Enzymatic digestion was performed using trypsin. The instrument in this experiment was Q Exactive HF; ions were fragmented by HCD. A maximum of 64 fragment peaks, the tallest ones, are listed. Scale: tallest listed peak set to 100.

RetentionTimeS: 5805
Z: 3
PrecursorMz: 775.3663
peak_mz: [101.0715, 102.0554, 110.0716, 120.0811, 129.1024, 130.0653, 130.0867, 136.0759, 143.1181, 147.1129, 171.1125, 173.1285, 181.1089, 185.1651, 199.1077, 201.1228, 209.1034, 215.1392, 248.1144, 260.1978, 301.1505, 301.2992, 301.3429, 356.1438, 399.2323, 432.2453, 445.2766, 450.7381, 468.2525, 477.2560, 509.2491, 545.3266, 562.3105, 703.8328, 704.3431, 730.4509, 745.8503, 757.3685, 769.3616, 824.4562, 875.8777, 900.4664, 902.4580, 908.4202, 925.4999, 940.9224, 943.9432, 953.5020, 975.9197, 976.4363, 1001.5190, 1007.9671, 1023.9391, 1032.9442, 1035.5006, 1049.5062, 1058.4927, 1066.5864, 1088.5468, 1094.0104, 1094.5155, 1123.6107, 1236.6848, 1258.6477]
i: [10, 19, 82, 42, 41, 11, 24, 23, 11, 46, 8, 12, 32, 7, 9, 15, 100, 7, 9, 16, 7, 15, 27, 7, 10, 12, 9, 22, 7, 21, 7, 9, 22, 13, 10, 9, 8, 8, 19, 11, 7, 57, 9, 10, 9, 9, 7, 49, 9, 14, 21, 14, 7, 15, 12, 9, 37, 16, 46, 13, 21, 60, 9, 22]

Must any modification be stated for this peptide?
None.

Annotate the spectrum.
147.1129 [y1 +K] | 260.1978 [y2 +I] | 445.2766 [y4 +AN] | 703.8328 [y12^2] | 908.4202 [y15^2 +FFD] | 943.9432 [y16^2 +A] | 1007.9671 [y17^2 +Q] | 1058.4927 [y18^2 +T] | 1094.0104 [y19^2 +A] | 209.1034 [b2 +HA] | 509.2491 [b5 +TQA] | 745.8503 [b13^2] | 875.8777 [b15^2 +ME] | 975.9197 [b17^2 +EA] | 1032.9442 [b18^2 +N] | 129.1024 [y1-18] | 130.0867 [y1-17] | 1049.5062 [y18-18^2] | 1023.9391 [b18-18^2] | 181.1089 [a2] | 769.3616 [precursor-18^3] | 301.1505 [int. ATQ] | 101.0715 [imm Q] | 102.0554 [imm E] | 110.0716 [imm H] | 120.0811 [imm F] | 1094.5155 [y19^2 13C]

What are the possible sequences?
HATQAFFDCLRAEMEEANIK (very high)